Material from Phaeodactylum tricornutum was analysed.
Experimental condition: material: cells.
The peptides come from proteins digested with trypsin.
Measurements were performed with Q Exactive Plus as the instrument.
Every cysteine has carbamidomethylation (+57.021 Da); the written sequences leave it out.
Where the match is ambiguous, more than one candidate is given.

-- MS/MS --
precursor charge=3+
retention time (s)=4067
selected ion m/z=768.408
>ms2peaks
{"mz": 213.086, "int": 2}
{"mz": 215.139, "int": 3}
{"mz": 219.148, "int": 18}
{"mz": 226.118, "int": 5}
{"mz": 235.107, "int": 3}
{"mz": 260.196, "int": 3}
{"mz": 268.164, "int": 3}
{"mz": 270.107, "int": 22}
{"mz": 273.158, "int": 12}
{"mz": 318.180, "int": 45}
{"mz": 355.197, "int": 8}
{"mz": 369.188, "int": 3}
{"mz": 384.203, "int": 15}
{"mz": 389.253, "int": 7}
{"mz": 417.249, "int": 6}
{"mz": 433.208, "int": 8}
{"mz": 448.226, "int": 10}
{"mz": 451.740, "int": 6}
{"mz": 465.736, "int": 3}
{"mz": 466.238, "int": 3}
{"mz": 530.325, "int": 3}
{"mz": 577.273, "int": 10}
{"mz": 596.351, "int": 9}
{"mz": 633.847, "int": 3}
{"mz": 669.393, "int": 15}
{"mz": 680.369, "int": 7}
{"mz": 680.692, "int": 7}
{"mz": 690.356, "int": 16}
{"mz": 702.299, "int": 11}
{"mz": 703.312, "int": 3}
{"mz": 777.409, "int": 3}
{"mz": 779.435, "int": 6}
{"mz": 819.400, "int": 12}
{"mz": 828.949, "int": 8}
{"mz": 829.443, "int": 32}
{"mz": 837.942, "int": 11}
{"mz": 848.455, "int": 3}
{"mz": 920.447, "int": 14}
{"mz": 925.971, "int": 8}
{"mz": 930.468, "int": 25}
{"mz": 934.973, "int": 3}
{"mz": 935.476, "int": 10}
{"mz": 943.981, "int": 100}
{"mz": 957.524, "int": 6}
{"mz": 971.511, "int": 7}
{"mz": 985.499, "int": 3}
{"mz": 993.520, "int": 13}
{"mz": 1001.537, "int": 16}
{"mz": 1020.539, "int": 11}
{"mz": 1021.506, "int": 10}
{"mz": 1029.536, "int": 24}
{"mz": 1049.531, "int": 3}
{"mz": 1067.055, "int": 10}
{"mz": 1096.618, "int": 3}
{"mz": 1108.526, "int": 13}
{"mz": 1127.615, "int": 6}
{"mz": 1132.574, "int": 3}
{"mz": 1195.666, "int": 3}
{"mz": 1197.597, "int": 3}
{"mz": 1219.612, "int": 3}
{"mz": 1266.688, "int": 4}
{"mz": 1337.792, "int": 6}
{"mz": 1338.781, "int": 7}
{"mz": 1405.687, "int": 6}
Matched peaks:
448.23: y3 +SWR
577.27: y4 +E
690.36: y5 +L
819.40: y6 +E
920.45: y7 +T
1021.51: y8 +T
1108.53: y9 +S
1405.69: y12 +PTV
837.94: y14++ +RL
943.98: y16++ +PD
993.52: y17++ +V
1067.06: y18++ +F
318.18: b3 +GLF
417.25: b4 +V
1096.62: b10
1195.67: b11 +V
828.95: y14-H2O++
829.44: y14-NH3++
934.97: y16-H2O++
935.48: y16-NH3++
389.25: a4
213.09: internal PD
369.19: internal PDR
680.37: internal PDRLPT
Proposed peptide: GLFVPDRLPTVSTTELESWR
Estimated confidence: near certain
PTMs: none | Formula: C104H163N27O32 | Monoisotopic mass: 2302.1957 Da | Intensity explained: 53% | Protein: Threonine synthase N-terminal domain-containing protein (PTTT1_LOCUS20348, A0A8J9SKX7)